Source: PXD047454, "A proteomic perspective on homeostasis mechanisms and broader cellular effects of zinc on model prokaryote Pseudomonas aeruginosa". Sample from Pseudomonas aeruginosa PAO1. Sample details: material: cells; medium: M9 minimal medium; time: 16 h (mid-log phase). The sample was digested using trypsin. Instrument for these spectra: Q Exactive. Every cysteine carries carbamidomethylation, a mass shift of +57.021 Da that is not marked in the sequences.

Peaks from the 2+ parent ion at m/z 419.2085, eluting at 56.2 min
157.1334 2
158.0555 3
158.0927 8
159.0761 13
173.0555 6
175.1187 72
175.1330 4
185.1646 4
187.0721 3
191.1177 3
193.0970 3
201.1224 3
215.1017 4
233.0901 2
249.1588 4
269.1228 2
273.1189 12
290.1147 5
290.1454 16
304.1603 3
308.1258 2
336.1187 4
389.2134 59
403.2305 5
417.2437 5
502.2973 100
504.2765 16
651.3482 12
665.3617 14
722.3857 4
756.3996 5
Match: DGYLVDR
Confidence: very strong, 99%
Runners-up: none found
Modifications: none
Elemental formula: C36H56N10O13
Mass error: -0.5 ppm
Share of listed intensity explained: 76%
Backbone bonds with an ion: 6 of 6
Source protein: Esterase EstA (estA, O33407)
Residues: 145-151
Observed mass: 836.402 Da
Peak identities:
175.1187 → y1
290.1454 → y2
389.2134 → y3
502.2973 → y4
665.3617 → y5
722.3857 → y6
173.0555 → b2
336.1187 → b3
158.0927 → y1-NH3
273.1189 → y2-NH3
308.1258 → a3
215.1017 → internal-VD